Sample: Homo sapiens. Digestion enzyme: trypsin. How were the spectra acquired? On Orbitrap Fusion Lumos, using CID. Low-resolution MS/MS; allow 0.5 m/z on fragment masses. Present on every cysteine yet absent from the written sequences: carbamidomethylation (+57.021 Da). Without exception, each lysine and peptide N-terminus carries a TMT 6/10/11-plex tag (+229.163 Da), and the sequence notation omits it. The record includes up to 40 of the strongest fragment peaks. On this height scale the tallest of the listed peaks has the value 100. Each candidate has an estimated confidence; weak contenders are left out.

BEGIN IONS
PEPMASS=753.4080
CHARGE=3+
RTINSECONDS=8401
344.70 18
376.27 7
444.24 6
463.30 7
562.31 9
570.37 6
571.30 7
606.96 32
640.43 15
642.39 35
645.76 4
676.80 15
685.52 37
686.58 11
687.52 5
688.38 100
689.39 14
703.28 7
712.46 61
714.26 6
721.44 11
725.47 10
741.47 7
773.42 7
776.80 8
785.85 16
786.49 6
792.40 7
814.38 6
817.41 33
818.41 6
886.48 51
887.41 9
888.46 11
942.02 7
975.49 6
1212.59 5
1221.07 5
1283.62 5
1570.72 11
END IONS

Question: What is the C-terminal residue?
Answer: K, lysine.

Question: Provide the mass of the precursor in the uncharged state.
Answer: 2257.202 Da, obtained as 3 × (m/z − 1.00728).

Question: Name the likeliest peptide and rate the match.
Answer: DWELLPSAAASAEPQSK, probability 99%

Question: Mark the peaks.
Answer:
| m/z | ion |
|---|---|
| 344.70 | y_4^2 |
| 376.27 | y_1 |
| 463.30 | y_2 |
| 562.31 | b_8-H2O^2 |
| 571.30 | b_8^2 |
| 606.96 | b_9^2 |
| 642.39 | b_10^2 |
| 676.80 | b_11-H2O^2 |
| 685.52 | b_11^2 |
| 688.38 | y_4 |
| 689.39 | y_4 isotope |
| 712.46 | b_12-H2O^2 |
| 721.44 | b_12^2 |
| 773.42 | b_4 |
| 776.80 | b_13-H2O^2 |
| 785.85 | b_13^2 |
| 817.41 | y_5 |
| 818.41 | y_5 isotope |
| 886.48 | b_5 |
| 887.41 | b_5 isotope |
| 888.46 | y_6 |
| 942.02 | b_16^2 |
| 975.49 | y_7 |
| 1212.59 | b_9 |
| 1283.62 | b_10 |
| 1570.72 | b_13 |

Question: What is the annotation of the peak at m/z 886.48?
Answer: m/z 886.48, ion b_5, the first 5 residues (DWELL), charge 1+.